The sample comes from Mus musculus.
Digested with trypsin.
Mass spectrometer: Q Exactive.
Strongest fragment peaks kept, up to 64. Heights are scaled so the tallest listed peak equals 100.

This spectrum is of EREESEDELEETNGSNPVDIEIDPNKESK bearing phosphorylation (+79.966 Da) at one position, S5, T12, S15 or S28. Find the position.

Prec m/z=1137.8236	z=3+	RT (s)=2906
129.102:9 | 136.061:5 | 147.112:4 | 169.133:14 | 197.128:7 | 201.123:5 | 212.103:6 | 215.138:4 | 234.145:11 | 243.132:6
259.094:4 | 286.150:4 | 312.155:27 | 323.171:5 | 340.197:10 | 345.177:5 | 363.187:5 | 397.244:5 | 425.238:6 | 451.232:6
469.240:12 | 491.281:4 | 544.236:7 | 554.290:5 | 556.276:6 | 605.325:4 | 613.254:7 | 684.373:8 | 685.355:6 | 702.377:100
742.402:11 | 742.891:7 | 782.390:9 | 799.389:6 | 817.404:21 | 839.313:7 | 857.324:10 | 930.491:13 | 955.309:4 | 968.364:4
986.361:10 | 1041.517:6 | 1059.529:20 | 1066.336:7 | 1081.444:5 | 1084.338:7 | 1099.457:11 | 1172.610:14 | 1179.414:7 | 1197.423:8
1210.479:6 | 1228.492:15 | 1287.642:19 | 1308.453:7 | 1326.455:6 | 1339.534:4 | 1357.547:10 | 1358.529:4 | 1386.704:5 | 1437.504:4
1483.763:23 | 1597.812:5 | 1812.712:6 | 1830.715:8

Answer: S5 (EREES(ph)EDELEETNGSNPVDIEIDPNKESK). Ion evidence (b8 at 1084.338, b9 at 1197.423 and b10 at 1326.455) fits S5, not T12. Ion(s) b8 at 1084.338, b9 at 1197.423 and b10 at 1326.455: match for S5, no match for S15. Checked against y6 at 702.377, y7 at 817.404 and y13 at 1483.763: S5 fits, no fit for S28.

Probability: 0.99
What each peak is: 147.112 (y1), 234.145 (y2), 363.187 (y3), 491.281 (y4), 605.325 (y5), 702.377 (y6), 817.404 (y7), 930.491 (y8), 1059.529 (y9), 1172.610 (y10), 1287.642 (y11), 1386.704 (y12), 1483.763 (y13), 1597.812 (y14), 286.150 (b2), 544.236 (b4), 955.309 (b7), 1084.338 (b8), 1197.423 (b9), 1326.455 (b10), 129.102 (y1-H2O), 345.177 (y3-H2O), 684.373 (y6-H2O), 685.355 (y6-NH3), 799.389 (y7-H2O), 1041.517 (y9-H2O), 613.254 (b5-H3PO4), 857.324 (b7-H3PO4), 986.361 (b8-H3PO4), 1066.336 (b8-H2O), 1099.457 (b9-H3PO4), 1179.414 (b9-H2O), 1228.492 (b10-H3PO4), 1308.453 (b10-H2O), 1357.547 (b11-H3PO4), 1437.504 (b11-H2O), 1830.715 (b16-H3PO4), 169.133 (int PV-CO), 197.128 (int PV), 212.103 (int NP), 215.138 (int EL-CO), 243.132 (int EL), 259.094 (int EE), 312.155 (int PVD), 340.197 (int PNK), 425.238 (int PVDI), 469.240 (int PNKE)